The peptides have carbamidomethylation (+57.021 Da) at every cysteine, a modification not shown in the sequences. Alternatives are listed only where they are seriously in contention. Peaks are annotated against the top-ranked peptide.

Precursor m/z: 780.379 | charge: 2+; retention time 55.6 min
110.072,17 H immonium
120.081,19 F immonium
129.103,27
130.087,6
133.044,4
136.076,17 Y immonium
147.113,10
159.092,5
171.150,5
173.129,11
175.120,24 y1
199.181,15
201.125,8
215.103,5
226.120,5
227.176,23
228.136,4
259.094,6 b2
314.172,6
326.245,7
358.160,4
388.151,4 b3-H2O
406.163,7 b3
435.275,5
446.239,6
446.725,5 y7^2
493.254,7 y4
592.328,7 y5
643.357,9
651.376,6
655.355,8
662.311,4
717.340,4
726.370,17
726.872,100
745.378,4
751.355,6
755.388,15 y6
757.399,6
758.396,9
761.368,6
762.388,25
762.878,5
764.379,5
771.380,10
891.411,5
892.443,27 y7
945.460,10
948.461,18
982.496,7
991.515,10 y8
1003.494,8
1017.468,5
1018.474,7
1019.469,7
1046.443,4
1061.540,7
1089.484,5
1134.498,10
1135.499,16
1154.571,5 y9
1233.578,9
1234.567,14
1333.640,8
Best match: EEFYVHYVGFNR (0.90)
Molecular formula: C74H98N18O20
Intensity explained: 25%
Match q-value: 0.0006
Protein match: Histone acetyltransferase KAT8 (KAT8, Q9H7Z6)
Precursor neutral mass: 1558.743 Da

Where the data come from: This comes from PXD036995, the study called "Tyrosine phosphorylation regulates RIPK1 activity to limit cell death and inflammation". The analysed material came from Homo sapiens. The study asks how tyrosine phosphorylation of RIPK1 regulates TNF-induced cell death and inflammation. For the proteomics part, Flag-tagged human RIPK1 was overexpressed in HEK293T cells and immunoprecipitated to identify associated proteins, including candidate kinases, by LC-MS/MS of excised gel bands. The sample: strain: HEK293T; material: cells; genotype: overexpression of Flag-tagged human RIPK1; treatment: anti-Flag pull-down of Flag-RIPK1; extract: anti-Flag immunoprecipitate, in-gel tryptic digest. The enzyme used for digestion was trypsin. Fragment spectra were generated by HCD and measured on Orbitrap Fusion.